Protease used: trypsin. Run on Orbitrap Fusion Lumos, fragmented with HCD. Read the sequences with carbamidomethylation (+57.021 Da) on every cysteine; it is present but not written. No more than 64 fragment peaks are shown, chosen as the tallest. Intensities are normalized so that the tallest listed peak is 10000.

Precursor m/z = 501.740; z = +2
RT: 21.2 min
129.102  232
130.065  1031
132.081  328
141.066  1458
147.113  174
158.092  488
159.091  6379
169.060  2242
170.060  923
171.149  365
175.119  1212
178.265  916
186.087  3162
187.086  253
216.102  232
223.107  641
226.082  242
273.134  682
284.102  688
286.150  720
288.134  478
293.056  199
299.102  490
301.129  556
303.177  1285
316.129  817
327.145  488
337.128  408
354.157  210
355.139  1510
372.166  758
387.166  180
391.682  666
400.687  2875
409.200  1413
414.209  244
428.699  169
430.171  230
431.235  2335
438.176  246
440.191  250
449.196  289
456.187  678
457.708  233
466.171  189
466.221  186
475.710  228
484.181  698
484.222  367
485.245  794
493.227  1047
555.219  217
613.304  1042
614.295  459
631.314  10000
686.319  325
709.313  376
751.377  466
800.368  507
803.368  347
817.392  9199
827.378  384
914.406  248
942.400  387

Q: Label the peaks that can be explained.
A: 175.119 (y1 +R), 303.177 (y2 +Q), 431.235 (y3 +Q), 631.314 (y5 +EA), 817.392 (y6 +W), 409.200 (y6^2), 466.221 (y7^2 +N), 186.087 (b2 +AN), 372.166 (b3 +W), 286.150 (y2-17), 414.209 (y3-17), 485.245 (y4-17), 613.304 (y5-18), 800.368 (y6-17), 400.687 (y6-17^2), 914.406 (y7-17), 457.708 (y7-17^2), 169.060 (b2-17), 354.157 (b3-18), 355.139 (b3-17), 484.181 (b4-17), 555.219 (b5-17), 158.092 (a2), 493.227 (parent-17^2), 273.134 (internal NW-28), 288.134 (internal WE-28), 301.129 (internal NW), 316.129 (internal WE), 387.166 (internal WEA), 430.171 (internal NWE), 159.091 (Imm-W)

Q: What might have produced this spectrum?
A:
1. ANWEAQQR | firm

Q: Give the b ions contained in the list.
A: b2 and b3.

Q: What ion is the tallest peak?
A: It is y5 at m/z 631.314: the last 5 residues (EAQQR), charge 1+.

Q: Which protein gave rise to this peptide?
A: Septin (SEPTIN7, A0A2I3LIJ2, Papio anubis), residues 400 to 407.